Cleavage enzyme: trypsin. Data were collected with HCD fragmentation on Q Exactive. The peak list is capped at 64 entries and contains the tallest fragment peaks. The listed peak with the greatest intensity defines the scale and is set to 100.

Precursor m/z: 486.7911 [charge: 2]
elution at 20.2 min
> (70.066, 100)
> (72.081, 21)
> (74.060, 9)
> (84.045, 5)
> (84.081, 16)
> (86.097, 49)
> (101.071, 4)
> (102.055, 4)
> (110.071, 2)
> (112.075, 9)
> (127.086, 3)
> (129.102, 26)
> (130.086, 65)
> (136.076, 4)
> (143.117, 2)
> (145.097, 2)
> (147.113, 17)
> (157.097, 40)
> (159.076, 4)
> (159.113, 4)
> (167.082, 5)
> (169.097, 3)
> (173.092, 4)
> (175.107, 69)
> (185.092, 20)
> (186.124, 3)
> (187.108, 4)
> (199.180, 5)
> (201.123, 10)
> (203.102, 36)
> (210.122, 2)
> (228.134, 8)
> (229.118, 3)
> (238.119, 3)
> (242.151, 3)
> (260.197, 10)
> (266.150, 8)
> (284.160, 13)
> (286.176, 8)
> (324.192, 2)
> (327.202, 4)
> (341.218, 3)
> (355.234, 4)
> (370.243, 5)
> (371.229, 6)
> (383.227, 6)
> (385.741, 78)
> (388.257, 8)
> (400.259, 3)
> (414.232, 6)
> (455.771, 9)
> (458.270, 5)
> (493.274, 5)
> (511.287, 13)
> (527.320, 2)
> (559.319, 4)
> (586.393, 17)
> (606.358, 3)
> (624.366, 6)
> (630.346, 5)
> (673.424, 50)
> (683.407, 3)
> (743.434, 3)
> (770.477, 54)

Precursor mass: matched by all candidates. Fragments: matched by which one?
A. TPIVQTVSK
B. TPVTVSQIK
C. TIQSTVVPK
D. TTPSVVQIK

Choice D, TTPSVVQIK. b and y ions that find a matching peak: 1 for A, 3 for B, 2 for C and 8 for D.

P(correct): 0.99
Matched peaks:
147.11	y1
260.20	y2
388.26	y3
586.39	y5
673.42	y6
770.48	y7
385.74	y7^2
203.10	b2
129.10	y1-H2O
130.09	y1-NH3
370.24	y3-H2O
371.23	y3-NH3
185.09	b2-H2O
74.06	a1
175.11	a2
159.11	internal-SV-CO
169.10	internal-SV-H2O
187.11	internal-SV
228.13	internal-VQ
242.15	internal-QI
266.15	internal-PSV-H2O
284.16	internal-PSV
286.18	internal-SVV
327.20	internal-VVQ
341.22	internal-VQI
383.23	internal-PSVV
414.23	internal-SVVQ
511.29	internal-PSVVQ
70.07	P immonium
72.08	V immonium
84.05	Q-NH3 immonium
84.08	K-NH3 immonium
86.10	L/I immonium
101.07	Q immonium